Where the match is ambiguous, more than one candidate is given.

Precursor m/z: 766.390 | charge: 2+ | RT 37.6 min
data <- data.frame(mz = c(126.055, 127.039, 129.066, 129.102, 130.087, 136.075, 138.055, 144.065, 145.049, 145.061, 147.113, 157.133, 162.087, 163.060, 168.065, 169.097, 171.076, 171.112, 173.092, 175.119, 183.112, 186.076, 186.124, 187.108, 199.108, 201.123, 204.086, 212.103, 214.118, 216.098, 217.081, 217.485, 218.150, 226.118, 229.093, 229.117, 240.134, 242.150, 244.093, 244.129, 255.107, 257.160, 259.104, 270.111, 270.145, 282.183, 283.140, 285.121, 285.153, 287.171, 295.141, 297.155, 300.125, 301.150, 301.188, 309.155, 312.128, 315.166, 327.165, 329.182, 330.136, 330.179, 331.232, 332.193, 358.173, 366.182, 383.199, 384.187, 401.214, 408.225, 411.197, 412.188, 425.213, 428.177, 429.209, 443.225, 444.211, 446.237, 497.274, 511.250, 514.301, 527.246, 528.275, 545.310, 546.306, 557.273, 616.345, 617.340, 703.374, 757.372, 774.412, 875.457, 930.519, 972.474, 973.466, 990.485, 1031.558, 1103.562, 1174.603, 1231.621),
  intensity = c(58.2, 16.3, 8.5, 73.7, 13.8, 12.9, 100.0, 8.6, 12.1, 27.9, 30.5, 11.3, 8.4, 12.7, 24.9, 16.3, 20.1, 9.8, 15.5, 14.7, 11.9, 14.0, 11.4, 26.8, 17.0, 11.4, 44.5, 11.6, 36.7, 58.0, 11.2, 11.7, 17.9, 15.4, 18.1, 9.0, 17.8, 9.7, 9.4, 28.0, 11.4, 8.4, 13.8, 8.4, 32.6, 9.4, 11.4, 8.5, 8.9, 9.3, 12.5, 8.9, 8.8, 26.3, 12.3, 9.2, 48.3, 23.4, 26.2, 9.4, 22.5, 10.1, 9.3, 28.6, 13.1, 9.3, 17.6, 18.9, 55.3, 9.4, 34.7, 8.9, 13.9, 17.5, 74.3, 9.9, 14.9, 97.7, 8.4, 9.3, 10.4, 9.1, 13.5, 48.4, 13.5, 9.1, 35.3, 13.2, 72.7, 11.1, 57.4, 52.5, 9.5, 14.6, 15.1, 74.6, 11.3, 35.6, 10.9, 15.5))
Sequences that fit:
- GGVSGALDTASAVNNAK | more likely than not
- GGVSGAIDTASAVNNAK | less likely
The sequence fits with Ile and with Leu.
Observed mass: 1530.765 Da
Annotated peaks, taking the likeliest candidate: 147.113 is y1, 218.150 is y2, 332.193 is y3, 446.237 is y4, 545.310 is y5, 616.345 is y6, 703.374 is y7, 774.412 is y8, 875.457 is y9, 990.485 is y10, 1103.562 is y11, 1174.603 is y12, 1231.621 is y13, 214.118 is b3, 301.150 is b4, 358.173 is b5, 429.209 is b6, 129.102 is y1-H2O, 130.087 is y1-NH3, 201.123 is y2-NH3, 315.166 is y3-NH3, 528.275 is y5-NH3, 972.474 is y10-H2O, 973.466 is y10-NH3, 283.140 is b4-H2O, 411.197 is b6-H2O, 186.124 is a3, 330.179 is a5, 401.214 is a6, 129.066 is GA internal, 145.061 is SG internal, 169.097 is VS-H2O internal, 171.112 is AV internal, 173.092 is TA internal, 187.108 is VS internal, 216.098 is SGA internal, 217.081 is DT internal, 226.118 is GVS-H2O internal, 229.093 is NN internal, 229.117 is LD internal, 242.150 is GAL internal, 244.129 is GVS internal, 329.182 is SGAL internal

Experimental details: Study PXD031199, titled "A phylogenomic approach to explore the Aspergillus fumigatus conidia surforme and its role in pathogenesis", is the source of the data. The sample: material: conidial surface peptides (trypsin shaving); medium: potato dextrose agar. Cleavage enzyme: trypsin. Measurements were performed with Q Exactive HF as the instrument.